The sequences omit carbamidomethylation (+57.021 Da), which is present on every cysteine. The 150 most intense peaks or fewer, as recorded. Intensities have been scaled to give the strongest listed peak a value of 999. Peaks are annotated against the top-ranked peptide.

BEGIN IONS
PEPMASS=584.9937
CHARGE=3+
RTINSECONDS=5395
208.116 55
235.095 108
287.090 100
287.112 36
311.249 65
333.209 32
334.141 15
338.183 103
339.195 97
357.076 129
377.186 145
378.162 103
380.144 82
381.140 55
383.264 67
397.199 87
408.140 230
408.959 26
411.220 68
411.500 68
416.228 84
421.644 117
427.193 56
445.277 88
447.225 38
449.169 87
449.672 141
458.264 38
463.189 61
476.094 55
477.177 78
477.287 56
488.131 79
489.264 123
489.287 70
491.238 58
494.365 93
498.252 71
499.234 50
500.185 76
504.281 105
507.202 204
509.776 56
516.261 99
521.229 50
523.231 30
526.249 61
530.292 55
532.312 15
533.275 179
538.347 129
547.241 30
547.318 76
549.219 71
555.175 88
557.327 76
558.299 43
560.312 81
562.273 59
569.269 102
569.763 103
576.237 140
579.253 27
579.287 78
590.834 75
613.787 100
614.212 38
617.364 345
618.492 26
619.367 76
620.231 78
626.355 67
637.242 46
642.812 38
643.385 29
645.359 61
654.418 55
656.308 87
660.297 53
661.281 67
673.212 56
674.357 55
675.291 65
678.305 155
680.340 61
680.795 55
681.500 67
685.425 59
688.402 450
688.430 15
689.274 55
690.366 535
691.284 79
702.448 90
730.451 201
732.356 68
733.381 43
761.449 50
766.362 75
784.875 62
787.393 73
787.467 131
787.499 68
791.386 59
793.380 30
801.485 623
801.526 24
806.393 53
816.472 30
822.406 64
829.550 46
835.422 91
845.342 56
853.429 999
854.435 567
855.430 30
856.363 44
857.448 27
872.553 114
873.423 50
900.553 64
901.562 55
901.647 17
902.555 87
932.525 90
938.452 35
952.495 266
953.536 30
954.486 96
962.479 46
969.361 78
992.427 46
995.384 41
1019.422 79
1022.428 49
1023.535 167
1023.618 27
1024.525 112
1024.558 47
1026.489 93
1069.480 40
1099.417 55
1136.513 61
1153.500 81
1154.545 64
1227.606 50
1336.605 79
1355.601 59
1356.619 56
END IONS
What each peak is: 378.162 (internal VYD) | 408.140 (internal YDE) | 445.277 (internal FLLA) | 504.281 (b4) | 532.312 (b9++) | 557.327 (y5-H2O) | 617.364 (b5) | 690.366 (y6) | 730.451 (b6) | 801.485 (b7) | 835.422 (y7-H2O) | 853.429 (y7) | 854.435 (y7 M+1) | 900.553 (b8) | 901.562 (b8 M+1) | 952.495 (y8) | 1023.535 (y9)
Assignment: IKDFLLAVYDEISVK
Conf.: very likely
Formula: C83H133N17O24 | Calculated mass: 1751.9709 Da | Mass error: -6.6 ppm | Bond coverage: 6 of 14 | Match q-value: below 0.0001 | Stretches of unproven order: I1-F4, D10-K15
Another precursor seems to contribute: IATLEAESFINDHHR (3+), giving 678.305 (y5) | 791.386 (y6) | 938.452 (y7) | 962.479 (b9)

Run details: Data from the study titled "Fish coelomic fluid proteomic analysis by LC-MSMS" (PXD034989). The study characterises the proteome of rainbow trout coelomic fluid and looks for proteins that explain why salmonid eggs stay viable after ovulation. Coelomic fluid from three salmonid species was compared with ovarian fluid from non-salmonid fishes. Rainbow trout coelomic fluid was also fractionated by gel filtration and anion exchange, and the fractions that preserved egg viability were analysed. Digested with trypsin. Analysis was carried out on timsTOF Pro.